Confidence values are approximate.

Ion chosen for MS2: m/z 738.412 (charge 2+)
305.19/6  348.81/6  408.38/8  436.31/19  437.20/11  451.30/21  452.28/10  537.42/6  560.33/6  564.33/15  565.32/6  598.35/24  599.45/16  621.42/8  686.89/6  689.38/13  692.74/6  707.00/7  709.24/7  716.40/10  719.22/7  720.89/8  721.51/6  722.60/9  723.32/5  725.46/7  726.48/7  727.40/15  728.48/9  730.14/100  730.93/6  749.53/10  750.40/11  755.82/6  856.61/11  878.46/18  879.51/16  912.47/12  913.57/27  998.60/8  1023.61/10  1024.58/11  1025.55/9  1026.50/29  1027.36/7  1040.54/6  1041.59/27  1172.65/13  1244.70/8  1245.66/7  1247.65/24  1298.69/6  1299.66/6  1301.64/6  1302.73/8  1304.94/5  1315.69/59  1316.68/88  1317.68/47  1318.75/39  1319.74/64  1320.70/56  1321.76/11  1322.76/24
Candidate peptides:
  [+304.2071]-MQGQEFK[+304.2071] [0.98]
Modifications: a TMTpro tag on the N-terminus and a TMTpro tag on K7
Backbone bonds with an ion: 6 of 6
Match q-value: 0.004
Organism: Drosophila melanogaster
Order not fixed by the main ion series: none
Fragment ions:
305.19/6(n/a)  348.81/6(n/a)  408.38/8(a1)  436.31/19(b1)  437.20/11(n/a)  451.30/21(y1)  452.28/10(n/a)  537.42/6(n/a)  560.33/6(n/a)  564.33/15(b2)  565.32/6(b2 iso1)  598.35/24(y2)  599.45/16(n/a)  621.42/8(b3)  686.89/6(n/a)  689.38/13(n/a)  692.74/6(n/a)  707.00/7(n/a)  709.24/7(n/a)  716.40/10(n/a)  719.22/7(n/a)  720.89/8(n/a)  721.51/6(n/a)  722.60/9(n/a)  723.32/5(n/a)  725.46/7(n/a)  726.48/7(n/a)  727.40/15(y3)  728.48/9(n/a)  730.14/100(n/a)  730.93/6(n/a)  749.53/10(n/a)  750.40/11(n/a)  755.82/6(n/a)  856.61/11(n/a)  878.46/18(b5)  879.51/16(n/a)  912.47/12(y5)  913.57/27(n/a)  998.60/8(n/a)  1023.61/10(y6-NH3)  1024.58/11(n/a)  1025.55/9(n/a)  1026.50/29(n/a)  1027.36/7(n/a)  1040.54/6(y6)  1041.59/27(n/a)  1172.65/13(n/a)  1244.70/8(n/a)  1245.66/7(n/a)  1247.65/24(n/a)  1298.69/6(n/a)  1299.66/6(n/a)  1301.64/6(n/a)  1302.73/8(n/a)  1304.94/5(n/a)  1315.69/59(n/a)  1316.68/88(n/a)  1317.68/47(n/a)  1318.75/39(n/a)  1319.74/64(n/a)  1320.70/56(n/a)  1321.76/11(n/a)  1322.76/24(n/a)

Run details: Species: Drosophila melanogaster. Experimental condition: material: larval brain; extract: streptavidin pull-down of biotinylated proteins. For digestion, trypsin was used. The instrument in this experiment was Orbitrap Fusion Lumos; ions were fragmented by CID. Fragment masses are of low resolution, good to about 0.5 m/z.